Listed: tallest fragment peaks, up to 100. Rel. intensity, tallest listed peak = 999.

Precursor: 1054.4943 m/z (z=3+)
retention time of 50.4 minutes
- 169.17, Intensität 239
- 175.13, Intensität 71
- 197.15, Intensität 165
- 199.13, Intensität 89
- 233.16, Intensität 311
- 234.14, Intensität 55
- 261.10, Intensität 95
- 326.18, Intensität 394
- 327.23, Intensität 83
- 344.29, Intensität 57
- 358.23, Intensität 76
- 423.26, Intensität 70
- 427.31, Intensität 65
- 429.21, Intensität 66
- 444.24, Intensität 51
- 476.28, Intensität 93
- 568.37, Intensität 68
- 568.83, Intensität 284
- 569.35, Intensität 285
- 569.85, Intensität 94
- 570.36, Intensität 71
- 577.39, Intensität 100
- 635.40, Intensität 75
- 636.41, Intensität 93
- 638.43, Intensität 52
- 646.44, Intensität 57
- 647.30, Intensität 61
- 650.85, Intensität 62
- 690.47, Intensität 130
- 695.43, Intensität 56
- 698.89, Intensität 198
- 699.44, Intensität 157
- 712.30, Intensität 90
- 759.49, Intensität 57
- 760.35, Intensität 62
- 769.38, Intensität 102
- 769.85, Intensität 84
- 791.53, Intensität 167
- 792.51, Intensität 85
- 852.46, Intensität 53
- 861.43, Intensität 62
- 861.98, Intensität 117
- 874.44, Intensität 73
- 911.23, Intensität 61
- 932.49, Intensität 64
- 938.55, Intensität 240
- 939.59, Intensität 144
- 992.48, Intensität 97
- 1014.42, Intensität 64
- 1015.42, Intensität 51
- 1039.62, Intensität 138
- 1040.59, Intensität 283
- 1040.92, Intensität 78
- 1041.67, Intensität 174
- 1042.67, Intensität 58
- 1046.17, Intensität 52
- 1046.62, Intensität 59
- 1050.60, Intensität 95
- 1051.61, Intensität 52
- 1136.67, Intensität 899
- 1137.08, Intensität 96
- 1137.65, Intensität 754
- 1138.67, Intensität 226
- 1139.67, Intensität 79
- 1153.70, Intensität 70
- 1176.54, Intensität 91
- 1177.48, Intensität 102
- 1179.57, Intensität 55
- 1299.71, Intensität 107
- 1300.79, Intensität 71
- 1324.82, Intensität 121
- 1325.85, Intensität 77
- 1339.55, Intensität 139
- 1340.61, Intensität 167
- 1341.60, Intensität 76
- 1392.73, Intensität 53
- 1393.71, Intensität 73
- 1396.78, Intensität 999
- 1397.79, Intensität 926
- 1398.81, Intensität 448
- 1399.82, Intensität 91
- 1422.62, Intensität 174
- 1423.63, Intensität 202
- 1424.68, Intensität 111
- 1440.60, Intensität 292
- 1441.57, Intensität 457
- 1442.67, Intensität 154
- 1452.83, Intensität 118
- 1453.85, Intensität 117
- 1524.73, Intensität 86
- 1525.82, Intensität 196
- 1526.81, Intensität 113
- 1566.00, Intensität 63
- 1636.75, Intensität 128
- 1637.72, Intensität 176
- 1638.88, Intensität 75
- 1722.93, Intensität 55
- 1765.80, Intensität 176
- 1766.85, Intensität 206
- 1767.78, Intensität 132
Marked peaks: 175.13 is y1 +R, 476.28 is y4 +GIM, 577.39 is y5 +T, 690.47 is y6 +L, 791.53 is y7 +T, 938.55 is y8 +F, 1039.62 is y9 +T, 1136.67 is y10 +P, 568.83 is y10^2+, 1299.71 is y11 +Y, 1396.78 is y12 +P, 698.89 is y12^2+, 1525.82 is y13 +E, 861.43 is y15^2+ +PV, 1176.54 is b11, 1339.55 is b12 +Y, 1440.60 is b13 +T, 769.38 is b14^2+ +P, 1636.75 is b15 +V, 1765.80 is b16 +E, 852.46 is y15-H2O^2+, 1422.62 is b13-H2O, 760.35 is b14-H2O^2+, 874.44 is b16-H2O^2+, 792.51 is y7 13C, 939.59 is y8 13C, 1300.79 is y11 13C, 1397.79 is y12 13C, 1526.81 is y13 13C, 1766.85 is b16 13C
Proposed sequence: DEGPFGDHTGYYTPVEPYPTFTLTGIMR
How sure: very strong
Mods: none
Elemental formula: C145H205N33O45S
Calculated monoisotopic mass: 3160.4488 Da
Backbone bonds with an ion: 15 of 27
Measured neutral mass: 3160.461 Da

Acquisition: Species: Nitrosopumilus maritimus SCM1. Sample details: strain: SCM1; material: whole cells; medium: trace metal clean medium with 1 mM ammonia. The proteins were cleaved with trypsin. Which instrument? Orbitrap Fusion. Fragment masses are of low resolution, good to about 0.5 m/z.